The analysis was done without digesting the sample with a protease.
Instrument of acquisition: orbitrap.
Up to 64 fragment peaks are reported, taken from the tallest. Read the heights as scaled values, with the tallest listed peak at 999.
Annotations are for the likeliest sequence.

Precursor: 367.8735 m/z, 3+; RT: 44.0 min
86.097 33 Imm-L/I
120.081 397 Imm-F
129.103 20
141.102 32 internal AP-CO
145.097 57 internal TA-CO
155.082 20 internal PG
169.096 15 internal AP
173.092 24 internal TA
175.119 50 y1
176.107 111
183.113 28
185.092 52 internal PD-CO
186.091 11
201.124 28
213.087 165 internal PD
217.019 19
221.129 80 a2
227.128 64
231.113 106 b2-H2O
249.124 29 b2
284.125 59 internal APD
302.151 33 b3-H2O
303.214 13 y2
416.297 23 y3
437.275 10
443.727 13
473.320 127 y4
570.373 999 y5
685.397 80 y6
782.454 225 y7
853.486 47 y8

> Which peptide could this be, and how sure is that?
1. FTAPDPGLKR, near certain

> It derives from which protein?
SURP and G-patch domain-containing protein 1 (SUGP1, Q8IWZ8), residues 327 to 336.

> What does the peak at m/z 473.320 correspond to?
The peak at m/z 473.320 comes from y4, that is, the last 4 residues (GLKR), charge 1+.